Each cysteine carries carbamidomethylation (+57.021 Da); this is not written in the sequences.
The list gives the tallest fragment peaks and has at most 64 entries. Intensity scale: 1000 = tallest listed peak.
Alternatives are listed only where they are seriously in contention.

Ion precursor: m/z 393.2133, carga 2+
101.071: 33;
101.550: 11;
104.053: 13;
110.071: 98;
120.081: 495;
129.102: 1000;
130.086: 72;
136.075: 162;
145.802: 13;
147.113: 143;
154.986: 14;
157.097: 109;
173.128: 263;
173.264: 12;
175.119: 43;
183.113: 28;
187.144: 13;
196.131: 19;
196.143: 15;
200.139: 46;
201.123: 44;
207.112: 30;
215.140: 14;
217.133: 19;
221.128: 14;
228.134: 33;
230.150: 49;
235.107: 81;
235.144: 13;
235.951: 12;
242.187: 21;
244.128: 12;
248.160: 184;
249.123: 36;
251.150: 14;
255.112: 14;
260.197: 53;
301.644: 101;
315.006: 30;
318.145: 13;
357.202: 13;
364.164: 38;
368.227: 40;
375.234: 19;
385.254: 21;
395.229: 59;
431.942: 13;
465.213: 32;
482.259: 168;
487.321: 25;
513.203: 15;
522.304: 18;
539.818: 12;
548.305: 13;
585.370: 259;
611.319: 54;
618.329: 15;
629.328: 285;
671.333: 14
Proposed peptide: GVFSFTK
Match confidence: 99%
PTMs: none
Elemental formula: C38H56N8O10
Explained intensity: 62%
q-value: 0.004
Taxon: Xenopus laevis
Observed mass: 784.412 Da
Order not fixed by the main ion series: G1-V2
Fragment annotation:
129.102: a2
120.081: Imm-F
629.328: y5
248.160: y2
482.259: y4
147.113: y1
157.097: b2
235.107: int FS
130.086: y1-17
395.229: y3
611.319: y5-18
230.150: y2-18
249.123: int FT
207.112: int FS-28
221.128: int FT-28

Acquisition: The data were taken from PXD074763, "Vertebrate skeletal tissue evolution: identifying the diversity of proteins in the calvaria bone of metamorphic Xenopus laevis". The sample comes from Xenopus laevis. Sample conditions: material: calvaria bone (frontoparietal); time: stage NF60 (metamorphic tadpole). Protease for the digest: trypsin. Instrument for these spectra: Q Exactive HF-X. Processing: isotope clusters collapsed and converted to charge 1; other peaks left as measured.